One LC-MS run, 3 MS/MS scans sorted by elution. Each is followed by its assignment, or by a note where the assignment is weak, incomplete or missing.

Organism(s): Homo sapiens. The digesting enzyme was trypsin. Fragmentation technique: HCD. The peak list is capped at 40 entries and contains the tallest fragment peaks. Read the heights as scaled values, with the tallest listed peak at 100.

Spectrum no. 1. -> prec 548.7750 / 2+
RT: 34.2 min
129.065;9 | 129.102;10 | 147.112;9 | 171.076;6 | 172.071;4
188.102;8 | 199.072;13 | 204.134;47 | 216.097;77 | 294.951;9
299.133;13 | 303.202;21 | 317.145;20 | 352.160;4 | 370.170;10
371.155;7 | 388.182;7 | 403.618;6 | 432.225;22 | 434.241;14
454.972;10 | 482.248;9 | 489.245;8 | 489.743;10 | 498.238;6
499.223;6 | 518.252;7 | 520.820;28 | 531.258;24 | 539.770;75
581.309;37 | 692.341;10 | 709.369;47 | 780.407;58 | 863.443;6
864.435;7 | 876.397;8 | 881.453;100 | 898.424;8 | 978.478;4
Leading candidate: TNTAQFMVGK [99%]
What each peak is: 129.10 = y1-H2O, 147.11 = y1, 188.10 = a2, 199.07 = b2-NH3, 204.13 = y2, 216.10 = b2, 299.13 = b3-H2O, 303.20 = y3, 317.15 = b3, 370.17 = b4-H2O, 371.16 = b4-NH3, 388.18 = b4, 432.23 = y8-H2O^2+, 434.24 = y4, 489.25 = y9-H2O^2+, 489.74 = y9-NH3^2+, 539.77 = precursor-H2O^2+, 581.31 = y5, 692.34 = y6-NH3, 709.37 = y6, 780.41 = y7, 863.44 = y8-H2O, 864.44 = y8-NH3, 876.40 = b8-NH3, 881.45 = y8, 978.48 = y9-NH3

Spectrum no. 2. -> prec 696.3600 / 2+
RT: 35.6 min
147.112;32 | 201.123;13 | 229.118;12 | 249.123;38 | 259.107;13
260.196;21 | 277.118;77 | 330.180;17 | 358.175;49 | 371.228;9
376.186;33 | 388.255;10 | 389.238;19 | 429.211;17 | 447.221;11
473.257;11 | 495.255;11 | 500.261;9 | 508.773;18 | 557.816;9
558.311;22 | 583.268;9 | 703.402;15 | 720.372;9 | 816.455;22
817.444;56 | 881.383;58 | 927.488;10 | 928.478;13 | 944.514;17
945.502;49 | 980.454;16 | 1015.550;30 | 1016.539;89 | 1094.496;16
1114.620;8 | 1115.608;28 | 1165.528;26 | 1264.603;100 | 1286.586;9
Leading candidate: EFVAQNN(+0.98)TVQIK [70%]; alternatively EFVAQNNTVQ(+0.98)IK [25%]
These differ only in where the modification sits.
What each peak is (first sequence): 147.11 = y1, 201.12 = int. TV, 249.12 = a2, 259.11 = b2-H2O, 260.20 = y2, 277.12 = b2, 358.18 = b3-H2O, 371.23 = y3-NH3, 376.19 = b3, 388.26 = y3, 429.21 = b4-H2O, 447.22 = b4, 473.26 = y8^2+, 500.26 = y9-NH3^2+, 508.77 = y9^2+, 558.31 = y10^2+, 703.40 = y6, 817.44 = y7, 927.49 = y8-H2O, 928.48 = y8-NH3, 945.50 = y8, 1016.54 = y9, 1115.61 = y10

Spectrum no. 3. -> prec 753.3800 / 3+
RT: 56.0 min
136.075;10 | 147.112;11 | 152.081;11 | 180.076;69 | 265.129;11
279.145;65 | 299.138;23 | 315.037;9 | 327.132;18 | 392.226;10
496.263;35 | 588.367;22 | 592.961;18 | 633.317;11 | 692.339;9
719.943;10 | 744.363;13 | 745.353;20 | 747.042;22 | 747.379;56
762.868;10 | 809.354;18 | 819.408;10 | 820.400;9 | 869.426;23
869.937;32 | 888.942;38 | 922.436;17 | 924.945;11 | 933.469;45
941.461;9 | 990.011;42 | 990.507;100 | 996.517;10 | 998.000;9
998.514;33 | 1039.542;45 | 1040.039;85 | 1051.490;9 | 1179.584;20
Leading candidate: (+43.01)-HVIQTLSQEFALSQHPHSR [90%]
What each peak is: 496.26 = y4, 633.32 = y5, 744.36 = y6-NH3, 747.38 = precursor-H2O^3+, 869.43 = y15^2+, 924.95 = y16-NH3^2+, 933.47 = y16^2+, 990.01 = y17^2+, 990.51 = b17-NH3^2+, 1039.54 = y18^2+, 1040.04 = y18^2+ isotope, 1179.58 = y10